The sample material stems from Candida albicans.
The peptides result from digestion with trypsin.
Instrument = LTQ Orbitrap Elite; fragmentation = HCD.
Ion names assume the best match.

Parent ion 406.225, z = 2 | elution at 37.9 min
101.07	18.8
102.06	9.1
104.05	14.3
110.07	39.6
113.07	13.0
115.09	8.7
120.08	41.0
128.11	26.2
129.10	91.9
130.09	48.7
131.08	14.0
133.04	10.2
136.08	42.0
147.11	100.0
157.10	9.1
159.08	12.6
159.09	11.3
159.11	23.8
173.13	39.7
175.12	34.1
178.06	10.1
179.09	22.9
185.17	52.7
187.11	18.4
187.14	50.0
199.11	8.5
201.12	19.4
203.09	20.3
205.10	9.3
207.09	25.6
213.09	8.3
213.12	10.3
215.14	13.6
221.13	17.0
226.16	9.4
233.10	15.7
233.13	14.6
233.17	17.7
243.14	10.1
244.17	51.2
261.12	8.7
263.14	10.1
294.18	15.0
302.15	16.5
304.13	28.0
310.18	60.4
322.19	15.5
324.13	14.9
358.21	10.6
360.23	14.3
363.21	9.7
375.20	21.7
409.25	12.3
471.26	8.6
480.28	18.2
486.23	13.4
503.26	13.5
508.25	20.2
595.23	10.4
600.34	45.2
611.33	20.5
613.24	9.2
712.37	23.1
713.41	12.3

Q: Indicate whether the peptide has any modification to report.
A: No reportable modification.

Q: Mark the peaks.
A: imm M (104.05); y1-H2O (129.10); y1-NH3 (130.09); imm Y (136.08); y1 (147.11); a2 (173.13); b2 (201.12); int(MAV) (302.15); int(TMA) (304.13); y2 (310.18); y3 (409.25); y4 (480.28); y5 (611.33); y6 (712.37)

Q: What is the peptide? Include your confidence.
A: VTMAVYK [high]

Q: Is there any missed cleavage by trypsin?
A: There are none.